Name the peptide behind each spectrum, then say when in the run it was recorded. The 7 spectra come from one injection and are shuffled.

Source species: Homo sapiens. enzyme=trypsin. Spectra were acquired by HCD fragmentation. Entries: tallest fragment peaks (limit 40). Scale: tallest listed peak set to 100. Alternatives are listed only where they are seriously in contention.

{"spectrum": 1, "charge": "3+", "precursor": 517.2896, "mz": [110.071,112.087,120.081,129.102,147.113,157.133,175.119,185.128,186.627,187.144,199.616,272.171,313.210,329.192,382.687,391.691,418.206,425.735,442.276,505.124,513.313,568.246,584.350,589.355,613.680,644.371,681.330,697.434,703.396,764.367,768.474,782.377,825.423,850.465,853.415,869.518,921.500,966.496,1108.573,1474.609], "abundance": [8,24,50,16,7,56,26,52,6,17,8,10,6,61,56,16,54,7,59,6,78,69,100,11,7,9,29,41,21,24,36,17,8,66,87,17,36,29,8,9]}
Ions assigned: 175.119 -> y1, 272.171 -> y2, 329.192 -> y3, 442.276 -> y4, 513.313 -> y5, 584.350 -> y6, 697.434 -> y7, 768.474 -> y8, 869.518 -> y9, 568.246 -> b5, 681.330 -> b6, 782.377 -> b7, 391.691 -> b7++, 853.415 -> b8, 966.496 -> b9, 1108.573 -> b11, 764.367 -> b7-H2O, 382.687 -> b7-H2O++, 418.206 -> b8-H2O++, 825.423 -> a8, 157.133 -> int(AL-CO), 185.128 -> int(AL), 112.087 -> R-NH3 immonium
Proposed sequence: [Gln->pyro-Glu]-QRDANLTALAAIGPR 0.99
RT: 32.3 min

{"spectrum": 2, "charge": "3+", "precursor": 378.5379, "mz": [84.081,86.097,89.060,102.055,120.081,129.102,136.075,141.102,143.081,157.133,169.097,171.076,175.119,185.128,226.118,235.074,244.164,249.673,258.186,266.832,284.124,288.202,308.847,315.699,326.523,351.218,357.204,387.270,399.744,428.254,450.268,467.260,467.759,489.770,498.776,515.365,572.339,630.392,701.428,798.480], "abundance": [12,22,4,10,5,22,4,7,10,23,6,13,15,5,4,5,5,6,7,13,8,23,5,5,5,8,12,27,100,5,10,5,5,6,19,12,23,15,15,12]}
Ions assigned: 175.119 -> y1, 288.202 -> y2, 387.270 -> y3, 515.365 -> y4, 258.186 -> y4++, 630.392 -> y5, 315.699 -> y5++, 701.428 -> y6, 351.218 -> y6++, 798.480 -> y7, 399.744 -> y7++, 266.832 -> y7+++, 450.268 -> y8++, 235.074 -> b2, 249.673 -> y4-NH3++, 171.076 -> b2-CH4SO, 357.204 -> p-CH4SO+++, 141.102 -> int(PA-CO), 169.097 -> int(PA), 284.124 -> int(PAD), 84.081 -> K-NH3 immonium, 86.097 -> L/I immonium
Proposed sequence: M[Oxidation]STPADKVLR 0.99
RT: 18.6 min

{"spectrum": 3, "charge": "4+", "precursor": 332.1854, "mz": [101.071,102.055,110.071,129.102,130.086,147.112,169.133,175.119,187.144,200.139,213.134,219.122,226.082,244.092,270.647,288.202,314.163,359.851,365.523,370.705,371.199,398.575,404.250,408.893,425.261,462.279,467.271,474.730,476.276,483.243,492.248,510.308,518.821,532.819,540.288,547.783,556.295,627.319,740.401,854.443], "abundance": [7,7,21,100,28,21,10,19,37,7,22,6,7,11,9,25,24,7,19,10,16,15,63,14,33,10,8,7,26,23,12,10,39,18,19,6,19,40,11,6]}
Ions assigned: 175.119 -> y1, 288.202 -> y2, 425.261 -> y3, 213.134 -> y3++, 540.288 -> y4, 270.647 -> y4++, 627.319 -> y5, 314.163 -> y5++, 740.401 -> y6, 370.705 -> y6++, 854.443 -> y7, 492.248 -> y8++, 556.295 -> y9++, 371.199 -> y9+++, 408.893 -> y10+++, 483.243 -> y8-H2O++, 547.783 -> y9-NH3++, 187.144 -> a2, 226.082 -> int(EN-H2O), 244.092 -> int(EN), 102.055 -> E immonium, 110.071 -> H immonium
Proposed sequence: TLKENLSDHLR 0.99
RT: 20.1 min

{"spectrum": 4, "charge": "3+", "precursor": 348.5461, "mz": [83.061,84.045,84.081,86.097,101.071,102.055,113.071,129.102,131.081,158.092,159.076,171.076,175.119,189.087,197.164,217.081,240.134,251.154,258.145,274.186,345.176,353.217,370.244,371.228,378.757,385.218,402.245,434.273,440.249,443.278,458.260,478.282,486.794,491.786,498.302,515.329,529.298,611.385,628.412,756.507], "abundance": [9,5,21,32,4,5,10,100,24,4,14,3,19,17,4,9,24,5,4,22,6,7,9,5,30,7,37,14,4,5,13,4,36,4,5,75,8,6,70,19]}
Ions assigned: 175.119 -> y1, 274.186 -> y2, 402.245 -> y3, 515.329 -> y4, 628.412 -> y5, 756.507 -> y6, 378.757 -> y6++, 443.278 -> y7++, 486.794 -> y8++, 159.076 -> b2, 529.298 -> b5, 158.092 -> y1-NH3, 385.218 -> y3-NH3, 498.302 -> y4-NH3, 611.385 -> y5-NH3, 370.244 -> y6-NH3++, 434.273 -> y7-H2O++, 478.282 -> y8-NH3++, 131.081 -> a2, 189.087 -> int(SE-CO), 217.081 -> int(SE), 240.134 -> int(EK-H2O), 258.145 -> int(EK), 345.176 -> int(SEK), 353.217 -> int(EKI-H2O), 371.228 -> int(EKI), 458.260 -> int(SEKI), 84.045 -> E-H2O immonium, 84.081 -> K-NH3 immonium, 86.097 -> L/I immonium, 101.071 -> Q immonium, 102.055 -> E immonium
Proposed sequence: ASEKILQVR 0.99
RT: 20.3 min

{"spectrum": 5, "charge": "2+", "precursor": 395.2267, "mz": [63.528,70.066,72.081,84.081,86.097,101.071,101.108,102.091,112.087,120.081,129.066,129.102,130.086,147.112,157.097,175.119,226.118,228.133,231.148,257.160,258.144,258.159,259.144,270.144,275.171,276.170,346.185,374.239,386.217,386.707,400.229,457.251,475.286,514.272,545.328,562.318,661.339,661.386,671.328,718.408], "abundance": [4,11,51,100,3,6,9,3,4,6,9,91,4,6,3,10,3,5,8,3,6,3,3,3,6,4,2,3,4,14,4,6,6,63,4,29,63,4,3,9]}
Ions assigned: 147.112 -> y1, 275.171 -> y2, 374.239 -> y3, 475.286 -> y4, 562.318 -> y5, 661.386 -> y6, 718.408 -> y7, 129.066 -> b2, 228.133 -> b3, 129.102 -> y1-H2O, 130.086 -> y1-NH3, 257.160 -> y2-H2O, 258.144 -> y2-NH3, 101.071 -> a2, 386.217 -> p-H2O++, 72.081 -> V immonium, 84.081 -> K-NH3 immonium, 101.108 -> K immonium
Proposed sequence: AGVSTVQK 0.99
RT: 13.7 min

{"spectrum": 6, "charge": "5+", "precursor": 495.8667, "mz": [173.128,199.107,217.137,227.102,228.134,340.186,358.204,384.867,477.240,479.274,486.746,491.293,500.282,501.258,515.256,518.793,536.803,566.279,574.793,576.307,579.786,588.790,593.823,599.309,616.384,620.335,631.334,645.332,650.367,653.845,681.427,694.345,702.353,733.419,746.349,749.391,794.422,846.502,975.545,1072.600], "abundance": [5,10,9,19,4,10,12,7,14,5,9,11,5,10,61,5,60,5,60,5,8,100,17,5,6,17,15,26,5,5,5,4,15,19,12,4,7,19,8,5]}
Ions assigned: 491.293 -> y4, 620.335 -> y5, 733.419 -> y6, 846.502 -> y7, 975.545 -> y8, 1072.600 -> y9, 536.803 -> y9++, 358.204 -> y9+++, 593.823 -> y10++, 650.367 -> y11++, 486.746 -> b8++, 515.256 -> b9++, 588.790 -> b10++, 645.332 -> b11++, 702.353 -> b12++, 479.274 -> y8-H2O++, 579.786 -> b10-H2O++, 199.107 -> int(PE-CO), 227.102 -> int(PE), 228.134 -> int(LN), 340.186 -> int(PEL)
Proposed sequence: RRKGEESEGFLNPELLETSRK 0.99
RT: 26.0 min

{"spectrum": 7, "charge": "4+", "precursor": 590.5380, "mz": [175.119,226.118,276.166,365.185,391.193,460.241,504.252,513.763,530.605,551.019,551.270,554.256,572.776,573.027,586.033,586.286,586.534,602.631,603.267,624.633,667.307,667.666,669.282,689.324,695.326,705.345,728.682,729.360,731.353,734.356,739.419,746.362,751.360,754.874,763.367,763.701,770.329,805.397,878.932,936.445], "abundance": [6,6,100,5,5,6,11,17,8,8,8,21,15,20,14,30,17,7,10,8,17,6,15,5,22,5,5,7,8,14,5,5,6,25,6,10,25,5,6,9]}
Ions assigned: 175.119 -> y1, 276.166 -> y2, 391.193 -> y3, 554.256 -> y4, 669.282 -> y5, 770.329 -> y6, 513.763 -> y8++, 754.874 -> y12++, 805.397 -> y13++, 878.932 -> y14++, 586.286 -> y14+++, 936.445 -> y15++, 624.633 -> y15+++, 705.345 -> y17+++, 734.356 -> y18+++, 551.019 -> y18++++, 763.367 -> y19+++, 572.776 -> y19++++, 603.267 -> b6, 667.307 -> b12++, 731.353 -> b13++, 530.605 -> b14+++, 602.631 -> b16+++, 695.326 -> b18+++, 746.362 -> y12-NH3++, 586.033 -> p-H2O++++, 739.419 -> int(PNRDKK), 551.270 -> y18++++ iso1, 573.027 -> y19++++ iso1, 763.701 -> y19+++ iso1
Proposed sequence: ASSNKDFTPNRDKKTDYDTR 0.99
RT: 13.8 min